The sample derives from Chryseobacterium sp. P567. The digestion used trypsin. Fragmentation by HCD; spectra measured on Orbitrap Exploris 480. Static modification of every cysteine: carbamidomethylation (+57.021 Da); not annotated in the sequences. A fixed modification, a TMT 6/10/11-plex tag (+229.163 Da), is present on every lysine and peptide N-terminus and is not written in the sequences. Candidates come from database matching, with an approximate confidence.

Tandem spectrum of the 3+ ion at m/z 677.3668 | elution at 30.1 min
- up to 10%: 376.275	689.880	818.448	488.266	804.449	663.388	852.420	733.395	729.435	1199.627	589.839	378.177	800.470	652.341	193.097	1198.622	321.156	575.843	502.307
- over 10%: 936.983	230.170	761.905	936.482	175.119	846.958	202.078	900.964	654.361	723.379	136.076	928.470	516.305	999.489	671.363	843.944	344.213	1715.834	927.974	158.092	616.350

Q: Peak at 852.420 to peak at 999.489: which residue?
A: A residue mass of 147.068, that of phenylalanine (F), matches the observed gap of 147.069.

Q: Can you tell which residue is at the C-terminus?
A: R, arginine.

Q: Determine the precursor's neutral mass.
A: It is 2029.079 Da, since (m/z − 1.00728) × 3 gives that value.

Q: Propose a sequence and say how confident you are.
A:
  NGSWKFEASGIGYR [very strong]

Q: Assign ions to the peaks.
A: 230.170 whole tag; 761.905 b(10)²⁺; 175.119 y(1); 846.958 b(12)²⁺; 654.361 b(7)²⁺; 723.379 y(7); 136.076 immonium Y; 516.305 b(5)²⁺; 999.489 y(9); 671.363 p-H2O³⁺; 843.944 y(13)²⁺; 344.213 b(1); 158.092 y(1)-NH3; 689.880 b(8)²⁺; 818.448 b(11)²⁺; 488.266 b(3); 852.420 y(8); 733.395 b(9)²⁺; 589.839 b(6)²⁺; 378.177 y(3)-NH3; 652.341 y(6); 321.156 y(2)-NH3

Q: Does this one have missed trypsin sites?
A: Cleavage did not occur after K5; the total is 1.

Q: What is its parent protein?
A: TerD family protein (EG352_10740, A0A1Z3W430, Chryseobacterium indologenes), residues 161 to 174 (not unique: other genes encoding it, 2).

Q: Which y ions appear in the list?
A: y1, y6, y7, y8, y9 and y13.